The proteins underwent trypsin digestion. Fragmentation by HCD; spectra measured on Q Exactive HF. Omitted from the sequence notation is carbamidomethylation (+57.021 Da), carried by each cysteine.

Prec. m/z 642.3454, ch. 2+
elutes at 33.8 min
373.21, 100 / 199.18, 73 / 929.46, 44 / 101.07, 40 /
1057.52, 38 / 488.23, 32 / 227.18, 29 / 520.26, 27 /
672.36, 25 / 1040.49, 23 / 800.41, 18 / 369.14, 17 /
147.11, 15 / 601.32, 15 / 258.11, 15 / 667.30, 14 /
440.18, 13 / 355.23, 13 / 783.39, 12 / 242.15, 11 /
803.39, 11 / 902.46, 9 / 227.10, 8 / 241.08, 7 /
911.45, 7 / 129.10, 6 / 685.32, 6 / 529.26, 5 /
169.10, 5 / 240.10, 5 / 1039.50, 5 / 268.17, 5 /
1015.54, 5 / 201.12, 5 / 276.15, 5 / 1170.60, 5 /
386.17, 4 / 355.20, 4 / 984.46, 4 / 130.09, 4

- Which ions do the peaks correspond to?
  - y1, 147.11
- y2, 276.15
- y3, 373.21
- y4, 488.23
- y5, 601.32
- y6, 672.36
- y7, 800.41
- y8, 929.46
- y9, 1057.52
- y9^2, 529.26
- y10, 1170.60
- b2, 227.18
- b3, 355.23
- y1-18, 129.10
- y1-17, 130.09
- y3-18, 355.20
- y7-17, 783.39
- y8-18, 911.45
- y9-18, 1039.50
- y9-17, 1040.49
- y9-18^2, 520.26
- a2, 199.18
- internal-PE, 227.10
- internal-QE-18, 240.10
- internal-LQ, 242.15
- internal-QE, 258.11
- internal-QEQ, 386.17
- immonium Q, 101.07

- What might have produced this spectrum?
  LLQEQALDPEK
Match confidence: 99%
Alternatives: none found

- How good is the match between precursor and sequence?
  The mass error is -0.5 ppm, as the calculated m/z is 642.3457.

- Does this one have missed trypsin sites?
  None present.

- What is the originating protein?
  Slr1076 protein (slr1076, P72911), residues 154 to 164.

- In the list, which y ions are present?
  y1, y2, y3, y4, y5, y6, y7, y8, y9 and y10.